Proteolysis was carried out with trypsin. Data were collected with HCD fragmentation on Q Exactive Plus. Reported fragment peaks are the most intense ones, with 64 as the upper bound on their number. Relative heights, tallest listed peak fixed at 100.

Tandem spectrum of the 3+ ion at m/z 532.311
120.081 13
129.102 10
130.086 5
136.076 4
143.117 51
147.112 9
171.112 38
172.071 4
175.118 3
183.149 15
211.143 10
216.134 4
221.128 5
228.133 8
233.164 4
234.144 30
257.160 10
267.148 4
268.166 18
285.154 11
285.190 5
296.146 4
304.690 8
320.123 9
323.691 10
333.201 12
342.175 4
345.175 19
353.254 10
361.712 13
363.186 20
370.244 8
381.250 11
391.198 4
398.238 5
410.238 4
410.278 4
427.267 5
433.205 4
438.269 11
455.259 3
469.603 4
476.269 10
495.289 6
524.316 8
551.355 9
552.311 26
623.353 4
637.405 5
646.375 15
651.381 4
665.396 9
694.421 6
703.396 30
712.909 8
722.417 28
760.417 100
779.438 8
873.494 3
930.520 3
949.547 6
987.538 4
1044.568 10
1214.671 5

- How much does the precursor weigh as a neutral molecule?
  Subtract 1.00728 from the m/z and multiply the result by 3: 1593.911 Da.

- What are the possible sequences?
  1. VAPLGLGGGLGGLGIESK, 99%

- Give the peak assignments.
  760.417 y8
143.117 a2
171.112 b2
234.144 y2
703.396 y7
722.417 b9
363.186 y3
345.175 y3-H2O
268.166 b3
183.149 internal PL-CO
646.375 y6
381.250 b4
438.269 b5
285.154 internal GLGG
1044.568 y12
129.102 y1-H2O
476.269 y4
323.691 y6^2
353.254 a4
211.143 internal PL
147.112 y1
551.355 b6
665.396 b8
712.909 y16^2
228.133 internal GLG
694.421 a9
949.547 b12
495.289 internal PLGLGG
130.086 y1-NH3
637.405 a8
1214.671 y14
172.071 internal GGG
987.538 y11
216.134 y2-H2O
410.278 a5
267.148 y5^2
873.494 y9
930.520 y10

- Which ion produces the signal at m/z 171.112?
  m/z 171.112 is b2: the first 2 residues (VA), charge 1+.

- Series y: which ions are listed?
  y1, y2, y3, y4, y5, y6, y7, y8, y9, y10, y11, y12, y14 and y16.

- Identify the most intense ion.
  m/z 760.417 is assigned as y8, that is, the last 8 residues (GGLGIESK), charge 1+.